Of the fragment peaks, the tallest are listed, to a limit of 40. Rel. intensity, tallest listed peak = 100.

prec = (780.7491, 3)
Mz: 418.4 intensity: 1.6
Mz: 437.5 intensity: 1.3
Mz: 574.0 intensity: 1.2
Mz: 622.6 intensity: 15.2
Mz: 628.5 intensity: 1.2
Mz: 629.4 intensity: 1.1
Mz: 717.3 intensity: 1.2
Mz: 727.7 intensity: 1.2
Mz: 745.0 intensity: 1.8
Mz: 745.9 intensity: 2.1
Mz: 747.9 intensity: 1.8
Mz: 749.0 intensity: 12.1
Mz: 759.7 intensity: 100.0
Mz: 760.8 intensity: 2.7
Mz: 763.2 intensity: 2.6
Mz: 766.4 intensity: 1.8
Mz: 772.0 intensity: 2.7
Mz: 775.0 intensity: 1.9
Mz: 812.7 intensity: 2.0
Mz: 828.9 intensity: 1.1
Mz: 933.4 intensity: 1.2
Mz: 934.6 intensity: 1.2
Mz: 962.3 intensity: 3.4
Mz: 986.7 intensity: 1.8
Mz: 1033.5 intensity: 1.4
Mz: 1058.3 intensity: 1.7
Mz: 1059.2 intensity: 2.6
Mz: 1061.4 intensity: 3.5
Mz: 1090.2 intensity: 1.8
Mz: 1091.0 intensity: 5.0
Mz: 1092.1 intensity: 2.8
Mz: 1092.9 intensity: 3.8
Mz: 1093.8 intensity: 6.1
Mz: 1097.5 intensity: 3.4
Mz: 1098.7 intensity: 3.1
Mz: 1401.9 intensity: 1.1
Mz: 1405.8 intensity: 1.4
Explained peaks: 622.6 = b9^2, 1097.5 = y11, 962.3 = y19^2, 812.7 = y16^2
Best match: (+304.21)-IVAERPGTN(+0.98)STGPAPM(+15.99)APPR - about even, 55%; or something unlisted - about even, 45%
Measured neutral mass: 2339.225 Da

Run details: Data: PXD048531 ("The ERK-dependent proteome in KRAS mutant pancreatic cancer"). Organism(s): Homo sapiens. The sample: material: cultured cells; health: pancreatic ductal adenocarcinoma (KRAS mutant); extract: total peptides (global proteome); multiplexed conditions: SCH772984 1 uM vs vehicle (DMSO), 1 h and 24 h; fraction: 16. The enzyme used for digestion was trypsin. The mass spectrometer used was Orbitrap Fusion Lumos, with CID as the fragmentation method. Fragment m/z values are accurate only to about 0.5.